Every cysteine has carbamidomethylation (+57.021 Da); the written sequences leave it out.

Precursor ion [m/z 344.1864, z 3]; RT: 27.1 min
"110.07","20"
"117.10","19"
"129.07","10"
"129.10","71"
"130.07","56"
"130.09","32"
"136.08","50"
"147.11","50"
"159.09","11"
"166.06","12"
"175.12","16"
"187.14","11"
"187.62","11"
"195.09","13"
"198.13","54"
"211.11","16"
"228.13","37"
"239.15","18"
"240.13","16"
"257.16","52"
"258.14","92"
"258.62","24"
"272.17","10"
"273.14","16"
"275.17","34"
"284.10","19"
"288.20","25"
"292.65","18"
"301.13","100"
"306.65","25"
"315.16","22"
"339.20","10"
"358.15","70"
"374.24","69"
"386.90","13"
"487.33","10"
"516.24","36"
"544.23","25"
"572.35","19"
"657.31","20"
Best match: YHGWIVQK (0.50) or YHGWLVQK (0.50)
Leucine and isoleucine cannot be told apart here.
Neutral mass: 1029.537 Da
Fragment ions, assuming the first: 147.11 (y1+), 275.17 (y2+), 374.24 (y3+), 187.62 (y3++), 487.33 (y4+), 301.13 (b2+), 358.15 (b3+), 544.23 (b4+), 657.31 (b5+), 129.10 (y1-H2O+), 130.09 (y1-NH3+), 257.16 (y2-H2O+), 258.14 (y2-NH3+), 273.14 (a2+), 516.24 (a4+), 195.09 (internal HG), 228.13 (internal VQ), 110.07 (immonium H), 136.08 (immonium Y), 159.09 (immonium W)

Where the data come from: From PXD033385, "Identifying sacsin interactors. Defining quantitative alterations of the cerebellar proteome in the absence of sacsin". The study covers Homo sapiens and Mus musculus. Recorded for this sample: strain: C57BL/6; material: cerebellum; genotype: wild type; extract: whole tissue lysate (8 M urea); method: Orbitrap Exploris 480. Digestion enzyme: trypsin. Fragmentation = HCD.